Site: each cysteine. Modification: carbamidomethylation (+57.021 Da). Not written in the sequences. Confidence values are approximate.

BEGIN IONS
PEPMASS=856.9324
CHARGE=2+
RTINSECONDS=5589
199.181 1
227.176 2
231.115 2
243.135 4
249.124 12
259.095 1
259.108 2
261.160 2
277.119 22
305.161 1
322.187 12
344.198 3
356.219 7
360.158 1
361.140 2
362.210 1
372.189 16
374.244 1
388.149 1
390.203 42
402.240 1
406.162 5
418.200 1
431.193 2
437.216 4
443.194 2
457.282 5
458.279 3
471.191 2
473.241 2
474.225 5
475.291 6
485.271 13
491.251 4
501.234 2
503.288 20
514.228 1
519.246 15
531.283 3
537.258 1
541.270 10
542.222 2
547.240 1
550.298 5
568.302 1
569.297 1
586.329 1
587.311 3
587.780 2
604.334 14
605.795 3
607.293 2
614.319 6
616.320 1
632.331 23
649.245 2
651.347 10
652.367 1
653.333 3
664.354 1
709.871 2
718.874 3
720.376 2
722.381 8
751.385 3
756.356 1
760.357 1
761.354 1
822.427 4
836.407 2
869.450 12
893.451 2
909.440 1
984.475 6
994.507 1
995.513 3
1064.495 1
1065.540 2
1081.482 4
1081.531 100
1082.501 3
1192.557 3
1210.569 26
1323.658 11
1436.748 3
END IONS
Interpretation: EFLLEPDFATIDFR (50%) or EFLIEPDFATIDFR (50%)
The sequence fits with Ile and with Leu.
Precursor neutral mass: 1711.850 Da
Marked peaks (top candidate): 199.181 int. LL-CO, 227.176 int. LL, 243.135 int. LE, 249.124 a2+, 259.108 b2-H2O+, 261.160 int. FL, 277.119 b2+, 305.161 y2-NH3+, 322.187 y2+, 356.219 int. LLE, 360.158 int. PDF, 362.210 a3+, 372.189 b3-H2O+, 374.244 int. FLL, 390.203 b3+, 431.193 int. PDFA, 437.216 y3+, 475.291 a4+, 485.271 b4-H2O+, 503.288 b4+, 541.270 y9++, 550.298 y4+, 604.334 a5+, 605.795 y10++, 614.319 b5-H2O+, 632.331 b5+, 651.347 y5+, 653.333 y11-H2O++, 709.871 y12-H2O++, 718.874 y12++, 722.381 y6+, 869.450 y7+, 984.475 y8+, 1064.495 y9-NH3+, 1081.531 y9+, 1192.557 y10-H2O+, 1210.569 y10+, 1323.658 y11+, 1436.748 y12+
Probable co-eluting peptide: LCYVALDFEQEMATAASTSSLEK (3+, m/z 855.40): 607.293 b5+, 664.354 y6+, 720.376 b6+, 751.385 y7+, 994.507 y10+, 1065.540 y11+

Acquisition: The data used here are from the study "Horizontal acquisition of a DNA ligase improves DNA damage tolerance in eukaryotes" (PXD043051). The biological material was derived from Adineta vaga. The sample: material: whole animal soluble protein extract. Protease used: trypsin. The spectra were recorded on timsTOF Pro.